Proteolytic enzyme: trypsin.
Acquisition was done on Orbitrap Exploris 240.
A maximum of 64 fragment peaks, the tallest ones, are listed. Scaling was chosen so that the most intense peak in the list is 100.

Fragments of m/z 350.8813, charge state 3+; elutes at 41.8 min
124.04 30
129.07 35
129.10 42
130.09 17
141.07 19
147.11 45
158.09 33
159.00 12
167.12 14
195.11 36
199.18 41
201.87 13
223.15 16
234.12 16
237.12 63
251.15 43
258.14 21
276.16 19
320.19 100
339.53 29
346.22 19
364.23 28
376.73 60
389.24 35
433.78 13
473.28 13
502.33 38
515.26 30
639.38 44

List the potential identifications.
NALIHILEK - almost certain, 99%

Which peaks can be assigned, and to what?
147.11 = y1+; 276.16 = y2+; 389.24 = y3+; 502.33 = y4+; 639.38 = y5+; 320.19 = y5++; 376.73 = y6++; 129.10 = y1-H2O+; 130.09 = y1-NH3+; 258.14 = y2-H2O+; 158.09 = a2+; 223.15 = int(IH-CO); 251.15 = int(IH); 364.23 = int(LIH)

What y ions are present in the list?
y1, y2, y3, y4, y5 and y6.

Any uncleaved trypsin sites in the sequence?
Zero.